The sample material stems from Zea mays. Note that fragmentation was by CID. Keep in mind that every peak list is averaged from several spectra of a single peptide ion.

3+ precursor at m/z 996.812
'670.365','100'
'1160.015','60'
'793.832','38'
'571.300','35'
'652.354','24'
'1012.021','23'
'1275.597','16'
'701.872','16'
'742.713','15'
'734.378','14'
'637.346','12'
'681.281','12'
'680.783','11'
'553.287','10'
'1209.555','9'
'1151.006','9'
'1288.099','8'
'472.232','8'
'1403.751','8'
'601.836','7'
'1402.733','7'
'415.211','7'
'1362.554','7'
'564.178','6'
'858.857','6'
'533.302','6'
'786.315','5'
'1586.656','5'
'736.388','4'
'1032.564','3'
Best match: VDTVGVVPPPAVAAEPEPSYAVHAADNN[Deamidated]NS [0.30] / VDTVGVVPPPAVAAEPEPSYAVHAADNNN[Deamidated]S [0.30] / VDTVGVVPPPAVAAEPEPSYAVHAADN[Deamidated]NNS [0.30]
The site of the modification is ambiguous.
Explained peaks (top candidate):
'670.365','100' "b7"
'1160.015','60' "y23²⁺"
'793.832','38' "y15²⁺"
'571.300','35' "b6"
'652.354','24' "b7-H2O"
'1012.021','23' "n/a"
'1275.597','16' "n/a"
'701.872','16' "n/a"
'742.713','15' "n/a"
'734.378','14' "n/a"
'637.346','12' "n/a"
'681.281','12' "y13²⁺+i"
'680.783','11' "y13²⁺"
'553.287','10' "b6-H2O"
'1209.555','9' "y24²⁺"
'1151.006','9' "y23-H2O²⁺"
'1288.099','8' "n/a"
'472.232','8' "b5"
'1403.751','8' "b15+i"
'601.836','7' "n/a"
'1402.733','7' "b15"
'415.211','7' "b4"
'1362.554','7' "n/a"
'564.178','6' "y5"
'858.857','6' "n/a"
'533.302','6' "int(PPPAVA)"
'786.315','5' "n/a"
'1586.656','5' "y15"
'736.388','4' "n/a"
'1032.564','3' "b11"